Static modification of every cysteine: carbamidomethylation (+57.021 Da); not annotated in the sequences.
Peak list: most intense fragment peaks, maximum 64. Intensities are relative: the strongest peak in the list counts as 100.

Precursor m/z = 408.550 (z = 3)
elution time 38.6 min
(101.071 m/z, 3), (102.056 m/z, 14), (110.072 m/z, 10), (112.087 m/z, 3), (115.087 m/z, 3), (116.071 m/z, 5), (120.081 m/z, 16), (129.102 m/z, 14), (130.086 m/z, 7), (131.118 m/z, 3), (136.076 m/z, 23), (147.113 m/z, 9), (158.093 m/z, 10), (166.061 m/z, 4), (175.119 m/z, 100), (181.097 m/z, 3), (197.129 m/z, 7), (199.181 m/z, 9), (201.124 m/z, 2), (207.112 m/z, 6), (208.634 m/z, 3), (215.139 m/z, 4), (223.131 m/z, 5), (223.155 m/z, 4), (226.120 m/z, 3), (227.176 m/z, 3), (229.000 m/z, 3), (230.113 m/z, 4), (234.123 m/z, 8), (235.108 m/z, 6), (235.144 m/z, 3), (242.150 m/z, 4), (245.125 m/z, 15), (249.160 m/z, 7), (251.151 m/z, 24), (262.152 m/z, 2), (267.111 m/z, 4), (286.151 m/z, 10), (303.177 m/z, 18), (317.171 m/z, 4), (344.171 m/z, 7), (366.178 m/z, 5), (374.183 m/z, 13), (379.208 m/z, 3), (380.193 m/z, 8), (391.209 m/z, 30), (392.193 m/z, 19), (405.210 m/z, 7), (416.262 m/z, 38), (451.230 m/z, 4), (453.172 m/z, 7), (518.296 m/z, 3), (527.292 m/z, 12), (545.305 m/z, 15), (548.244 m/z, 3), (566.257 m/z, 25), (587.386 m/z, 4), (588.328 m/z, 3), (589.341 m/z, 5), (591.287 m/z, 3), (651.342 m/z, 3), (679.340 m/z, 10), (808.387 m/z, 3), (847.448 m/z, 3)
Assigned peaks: 175.12 y1 +R; 303.18 y2 +Q; 416.26 y3 +L; 208.63 y3++; 545.31 y4 +E; 251.15 b2 +LH; 380.19 b3 +E; 451.23 b4 +A; 226.12 b4++; 566.26 b5 +D; 679.34 b6 +L; 808.39 b7 +E; 158.09 y1-NH3; 286.15 y2-NH3; 527.29 y4-H2O; 548.24 b5-H2O; 223.16 a2; 651.34 a6; 242.15 LQ internal; 267.11 HE internal; 453.17 HEAD internal; 101.07 immonium Q; 102.06 immonium E; 110.07 immonium H; 112.09 immonium R-NH3
Assignment: LHEADLELQR, 99%
PTMs: none | Chemical formula: C52H86N16O18 | Calculated mass: 1222.6306 Da | Intensity explained: 55% | Cleavages seen: 8 of 9 | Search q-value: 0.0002 | Neutral mass: 1222.628 Da | Residues whose order the peaks leave open: L1-H2
Probably mixed in: IHDPQLLTER/3 at m/z 407.89, with 366.18 b3; 405.21 y3; 518.30 y4; 591.29 b5

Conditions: The sample analysed here came from Mus musculus. The proteins were cleaved with trypsin. The instrument in this experiment was Q Exactive; ions were fragmented by HCD.